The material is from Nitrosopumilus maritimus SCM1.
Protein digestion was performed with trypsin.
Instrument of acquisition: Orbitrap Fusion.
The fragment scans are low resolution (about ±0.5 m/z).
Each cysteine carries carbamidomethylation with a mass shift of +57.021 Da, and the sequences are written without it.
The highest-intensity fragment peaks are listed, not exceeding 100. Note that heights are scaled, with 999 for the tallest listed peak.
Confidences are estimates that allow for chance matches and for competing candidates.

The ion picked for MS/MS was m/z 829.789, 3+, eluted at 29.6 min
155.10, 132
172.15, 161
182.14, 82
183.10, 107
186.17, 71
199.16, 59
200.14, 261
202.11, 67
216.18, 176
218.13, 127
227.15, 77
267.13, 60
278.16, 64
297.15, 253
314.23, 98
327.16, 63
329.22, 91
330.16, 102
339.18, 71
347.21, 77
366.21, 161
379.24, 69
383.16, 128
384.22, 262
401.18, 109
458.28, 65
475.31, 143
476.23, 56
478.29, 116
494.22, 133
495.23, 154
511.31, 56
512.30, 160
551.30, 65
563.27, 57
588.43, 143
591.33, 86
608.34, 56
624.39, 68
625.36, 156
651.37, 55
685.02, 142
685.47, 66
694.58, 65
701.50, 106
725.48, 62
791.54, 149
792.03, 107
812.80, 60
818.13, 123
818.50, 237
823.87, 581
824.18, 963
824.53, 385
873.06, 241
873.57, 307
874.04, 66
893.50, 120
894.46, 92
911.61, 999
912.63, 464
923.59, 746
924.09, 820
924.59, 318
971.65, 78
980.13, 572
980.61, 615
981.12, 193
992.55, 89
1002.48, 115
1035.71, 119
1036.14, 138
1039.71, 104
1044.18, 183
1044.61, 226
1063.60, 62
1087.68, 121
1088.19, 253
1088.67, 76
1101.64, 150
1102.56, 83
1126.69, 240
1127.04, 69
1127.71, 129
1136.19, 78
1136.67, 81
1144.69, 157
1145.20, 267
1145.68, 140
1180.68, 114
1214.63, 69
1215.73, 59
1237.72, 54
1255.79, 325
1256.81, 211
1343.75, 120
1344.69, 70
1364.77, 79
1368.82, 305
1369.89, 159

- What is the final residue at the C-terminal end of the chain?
  Lysine, symbol K.

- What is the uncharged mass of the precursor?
  2486.345 Da, calculated as (m/z − 1.00728) × 3.

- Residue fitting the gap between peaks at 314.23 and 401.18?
  The two peaks differ by 86.95; this matches serine (S), residue mass 87.03.

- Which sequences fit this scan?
  QANSQITYNVIESKPIIIQEAK
ID confidence: confident, 99%
Other possibilities: none

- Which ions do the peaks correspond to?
  172.15	a2
182.14	b2-H2O
183.10	b2-NH3
200.14	b2
218.13	y2
297.15	b3-NH3
314.23	b3
329.22	y3-H2O
330.16	y3-NH3
347.21	y3
383.16	b4-H2O
384.22	b4-NH3
401.18	b4
458.28	y4-NH3
475.31	y4
476.23	y4 M+1
588.43	y5
624.39	b6-H2O
625.36	b6-NH3
685.02	y12++
701.50	y6
791.54	y14++
824.18	p-H2O+++
873.06	y15++
911.61	y8
912.63	y8 M+1
923.59	y16++
980.13	y17++
992.55	a9
1002.48	b9-H2O
1039.71	y9
1044.18	y18++
1087.68	y19++
1101.64	b10-H2O
1126.69	y10
1144.69	y20++
1214.63	b11-H2O
1215.73	b11-H2O M+1
1237.72	y11-H2O
1255.79	y11
1256.81	y11 M+1
1368.82	y12
1369.89	y12 M+1

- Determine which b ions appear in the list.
  b2, b3 and b4.

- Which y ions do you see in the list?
  y2, y3, y4, y5, y6, y8, y9, y10, y11, y12, y14, y15, y16, y17, y18, y19 and y20.

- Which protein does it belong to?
  Carboxypeptidase regulatory-like domain-containing protein (Nmar_1329, A9A2I6), residues 107 to 128.

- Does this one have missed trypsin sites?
  Count: 0.